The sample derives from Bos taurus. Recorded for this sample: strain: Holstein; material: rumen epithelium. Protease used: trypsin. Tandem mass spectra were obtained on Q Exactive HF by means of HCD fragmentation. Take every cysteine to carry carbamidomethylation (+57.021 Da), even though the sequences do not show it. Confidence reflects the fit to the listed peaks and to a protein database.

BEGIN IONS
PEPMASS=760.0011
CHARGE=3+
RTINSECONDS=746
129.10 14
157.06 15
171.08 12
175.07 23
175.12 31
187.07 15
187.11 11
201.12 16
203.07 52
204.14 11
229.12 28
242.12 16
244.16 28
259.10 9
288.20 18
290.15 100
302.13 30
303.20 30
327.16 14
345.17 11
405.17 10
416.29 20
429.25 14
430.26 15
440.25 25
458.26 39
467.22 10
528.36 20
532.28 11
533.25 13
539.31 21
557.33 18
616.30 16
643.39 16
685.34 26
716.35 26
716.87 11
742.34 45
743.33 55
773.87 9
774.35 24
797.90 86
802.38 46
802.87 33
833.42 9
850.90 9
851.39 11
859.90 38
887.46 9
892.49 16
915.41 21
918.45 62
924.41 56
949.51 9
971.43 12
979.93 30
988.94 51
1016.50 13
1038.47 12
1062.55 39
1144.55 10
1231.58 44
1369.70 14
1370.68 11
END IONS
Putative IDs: {"SDVEEDGDTVSQEEDDRKPK": "99%"}
Modified residues: none | Chemical formula: C90H144N26O43 | Calculated monoisotopic mass: 2276.9881 Da | Mass error: -2.9 ppm | Intensity explained: 37% | Source protein: Calnexin (CANX, A7Z066) | Species: Bos taurus | Neutral mass: 2276.981 Da
Explained peaks: 129.10 -> y1-H2O, 175.07 -> a2, 203.07 -> b2, 244.16 -> y2, 302.13 -> b3, 528.36 -> y4, 616.30 -> y10++, 643.39 -> y5, 716.35 -> y12++, 773.87 -> y13++, 802.38 -> y14++, 850.90 -> y15-H2O++, 851.39 -> y15-NH3++, 859.90 -> y15++, 887.46 -> y7, 915.41 -> y16-H2O++, 924.41 -> y16++, 979.93 -> y17-H2O++, 988.94 -> y17++, 1016.50 -> y8, 1038.47 -> y18++, 1144.55 -> y9, 1231.58 -> y10